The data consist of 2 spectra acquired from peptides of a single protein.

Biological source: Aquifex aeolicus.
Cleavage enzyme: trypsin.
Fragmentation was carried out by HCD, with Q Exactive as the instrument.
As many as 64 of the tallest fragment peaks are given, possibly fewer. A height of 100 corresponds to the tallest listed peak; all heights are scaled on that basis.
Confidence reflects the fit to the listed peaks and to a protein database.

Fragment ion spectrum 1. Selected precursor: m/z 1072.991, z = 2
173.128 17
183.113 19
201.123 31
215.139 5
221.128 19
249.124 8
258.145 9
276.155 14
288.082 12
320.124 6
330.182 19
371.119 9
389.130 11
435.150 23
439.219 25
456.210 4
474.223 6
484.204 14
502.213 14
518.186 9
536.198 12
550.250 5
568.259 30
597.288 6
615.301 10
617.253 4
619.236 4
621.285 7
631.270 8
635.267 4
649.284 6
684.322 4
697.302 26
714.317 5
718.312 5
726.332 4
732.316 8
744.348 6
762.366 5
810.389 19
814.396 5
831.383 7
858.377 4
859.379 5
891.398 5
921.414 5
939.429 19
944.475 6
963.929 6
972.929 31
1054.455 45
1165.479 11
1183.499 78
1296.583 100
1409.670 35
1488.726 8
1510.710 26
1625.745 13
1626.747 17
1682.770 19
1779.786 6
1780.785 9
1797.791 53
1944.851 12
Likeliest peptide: VTFN(+0.98)GDTLLEDELEEYEK
Est. probability: 0.99
Labelled peaks:
y(10): 1296.583
y(9): 1183.499
y(15): 1797.791
y(8): 1054.455
y(11): 1409.670
b(2): 201.123
y(16)++: 972.929
y(4): 568.259
y(12): 1510.710
y(5): 697.302
y(3): 439.219
int. FN(+0.98)GD: 435.150
b(2)-H2O: 183.113
y(6): 810.389
int. TF-CO: 221.128
y(14): 1682.770
b(3)-H2O: 330.182
y(7): 939.429
a(2): 173.128
y(13) iso1: 1626.747
y(2): 276.155
y(13): 1625.745
int. N(+0.98)GD: 288.082
y(16): 1944.851
y(9)-H2O: 1165.479
int. N(+0.98)GDT: 389.130
y(2)-H2O: 258.145
y(15)-H2O iso1: 1780.785
int. TF: 249.124
b(8)-H2O: 831.383
int. FN(+0.98)G: 320.124
b(9)-H2O: 944.475
y(15)-H2O: 1779.786
y(16)-H2O++: 963.929
y(4)-H2O: 550.250
y(7)-H2O: 921.414
int. TL: 215.139
b(6): 635.267
b(6)-H2O: 617.253

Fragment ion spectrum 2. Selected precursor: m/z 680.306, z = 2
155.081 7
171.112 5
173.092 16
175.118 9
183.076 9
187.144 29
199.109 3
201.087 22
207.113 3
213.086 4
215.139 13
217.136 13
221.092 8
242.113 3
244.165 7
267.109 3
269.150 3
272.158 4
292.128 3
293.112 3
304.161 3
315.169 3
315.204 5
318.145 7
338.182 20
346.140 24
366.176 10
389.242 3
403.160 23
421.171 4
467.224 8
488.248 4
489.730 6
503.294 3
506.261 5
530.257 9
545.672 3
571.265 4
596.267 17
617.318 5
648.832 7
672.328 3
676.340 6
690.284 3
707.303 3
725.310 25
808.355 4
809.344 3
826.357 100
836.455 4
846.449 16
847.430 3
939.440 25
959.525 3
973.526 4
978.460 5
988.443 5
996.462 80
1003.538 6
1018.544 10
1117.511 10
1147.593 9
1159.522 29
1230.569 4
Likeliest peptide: EAYGLTEEEYR
Est. probability: 0.99
Labelled peaks:
y(6): 826.357
y(8): 996.462
y(9): 1159.522
int. LT-CO: 187.144
y(7): 939.440
y(5): 725.310
b(3)-H2O: 346.140
b(4)-H2O: 403.160
b(2): 201.087
y(2): 338.182
y(4): 596.267
a(2): 173.092
int. LT: 215.139
b(2)-H2O: 183.076
y(1): 175.118
y(3): 467.224
int. YG: 221.092
y(8)-H2O++: 489.730
int. GL: 171.112
y(8)-H2O: 978.460
y(9)-H2O++: 571.265
b(4): 421.171
int. GLT: 272.158
y(10): 1230.569
y(5)-H2O: 707.303
int. AYG: 292.128
int. EY: 293.112

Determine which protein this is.
Phosphoribosylformylglycinamidine synthase subunit PurL (purL, O67691).

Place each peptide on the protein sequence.
EAYGLTEEEYR (6-16), VTFNGDTLLEDELEEYEK (715-732).

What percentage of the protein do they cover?
29 of 745 residues (4%).